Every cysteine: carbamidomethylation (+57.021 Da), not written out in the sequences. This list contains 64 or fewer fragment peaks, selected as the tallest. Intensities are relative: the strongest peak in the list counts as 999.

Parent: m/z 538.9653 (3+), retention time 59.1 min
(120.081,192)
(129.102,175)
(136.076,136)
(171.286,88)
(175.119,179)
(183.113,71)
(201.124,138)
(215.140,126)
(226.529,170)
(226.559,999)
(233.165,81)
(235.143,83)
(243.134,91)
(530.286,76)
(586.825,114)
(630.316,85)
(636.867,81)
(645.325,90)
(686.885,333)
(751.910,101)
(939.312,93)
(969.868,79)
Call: LETVLESLRGQVDR (probable)
PTMs: none | Elemental formula: C68H119N21O24 | Calculated mass: 1613.8737 Da | Mass error: +0.2 ppm | Bonds covered: 4 of 13 | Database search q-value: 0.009 | Neutral mass: 1613.874 Da | Stretches of unproven order: L1-E2, T3-V4, E6-D13
Peak assignments: 686.89 y12++, 175.12 y1, 215.14 a2, 586.83 y10++, 243.13 b2, 530.29 y9++

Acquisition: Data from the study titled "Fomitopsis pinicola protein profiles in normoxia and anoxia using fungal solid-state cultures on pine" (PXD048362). The origin of the sample is Fomitopsis pinicola. The proteins underwent trypsin digestion. Run on Orbitrap Exploris 480.